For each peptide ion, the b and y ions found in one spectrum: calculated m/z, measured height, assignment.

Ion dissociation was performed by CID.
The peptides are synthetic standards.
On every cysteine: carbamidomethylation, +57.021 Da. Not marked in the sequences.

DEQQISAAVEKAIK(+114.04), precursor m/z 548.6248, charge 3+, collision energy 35
245.077 220 b2+
261.156 519 y1+
287.190 30 y4++
351.711 20 y5++
373.135 140 b3+
374.240 130 y2+
401.245 130 y6++
436.764 80 y7++
445.277 80 y3+
472.282 160 y8++
501.194 150 b4+
515.798 320 y9++
572.340 509 y10++
573.372 230 y4+
600.299 50 b11++
614.278 220 b5+
635.817 440 b12++
636.370 579 y11++
692.359 709 b13++
700.399 999 y12++
701.310 290 b6+
702.414 340 y5+
764.920 60 y13++
772.347 70 b7+
801.483 150 y6+
843.384 170 b8+
872.520 30 y7+
942.453 30 b9+
943.557 30 y8+
1030.589 20 y9+
1071.495 10 b10+
1270.627 40 b12+
1271.732 30 y11+

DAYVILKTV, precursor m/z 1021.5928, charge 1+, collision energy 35
347.229 50 y3+
350.135 260 b3+
449.203 519 b4+
460.313 80 y4+
562.287 639 b5+
573.397 60 y5+
672.465 20 y6+
675.371 549 b6+
803.466 80 b7+
835.529 20 y7+
904.514 999 b8+
906.566 70 y8+

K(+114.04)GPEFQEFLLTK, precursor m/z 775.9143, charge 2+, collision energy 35
248.160 90 y2+
300.167 200 b2+
361.245 160 y3+
375.723 10 y6++
397.219 20 b3+
401.198 10 b6++
474.329 120 y4+
513.287 20 y8++
526.262 150 b4+
539.254 20 b8++
595.796 60 b9++
621.397 260 y5+
626.335 290 y10++
652.338 80 b10++
654.845 70 y11++
673.330 210 b5+
702.862 100 b11++
750.440 240 y6+
801.389 90 b6+
878.498 220 y7+
930.432 180 b7+
1025.567 380 y8+
1077.500 150 b8+
1154.609 40 y9+
1190.584 240 b9+
1251.662 999 y10+
1303.668 360 b10+
1308.683 220 y11+
1404.716 100 b11+

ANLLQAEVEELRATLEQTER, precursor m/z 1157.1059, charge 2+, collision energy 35
405.209 55 y3+
412.255 42 b4+
533.268 583 y4+
540.314 69 b5+
608.836 416 y10++
611.351 97 b6+
662.310 208 y5+
673.357 361 y11++
737.878 55 y12++
740.394 153 b7+
769.912 55 b14++
775.394 250 y6+
787.413 971 y13++
826.454 28 b15++
839.462 111 b8+
851.934 83 y14++
876.442 486 y7+
887.453 333 y15++
890.976 28 b16++
947.479 999 y8+
951.482 222 y16++
955.005 42 b17++
968.505 166 b9+
1005.529 14 b18++
1008.024 139 y17++
1064.566 291 y18++
1070.050 111 b19++
1097.547 153 b10+
1103.580 194 y9+
1121.587 139 y19++
1210.631 55 b11+
1216.664 555 y10+
1345.707 291 y11+
1366.733 347 b12+
1437.770 125 b13+
1474.750 42 y12+
1538.817 153 b14+
1573.818 97 y13+
1651.901 153 b15+
1773.898 28 y15+
1780.944 736 b16+
1909.003 111 b17+

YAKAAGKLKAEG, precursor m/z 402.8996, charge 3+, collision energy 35
205.082 20 y2+
235.108 150 b2+
253.142 20 b5++
259.153 80 y5++
276.119 50 y3+
281.653 10 b6++
323.200 60 y6++
345.700 170 b7++
351.711 70 y7++
363.203 40 b3+
387.229 80 y8++
422.748 230 y9++
434.240 50 b4+
466.290 230 b9++
486.795 979 y10++
501.808 100 b10++
505.277 80 b5+
517.298 430 y5+
522.314 999 y11++
562.298 90 b6+
566.330 180 b11++
645.393 20 y6+
690.393 40 b7+
702.414 50 y7+
773.452 40 y8+
803.477 10 b8+
844.489 90 y9+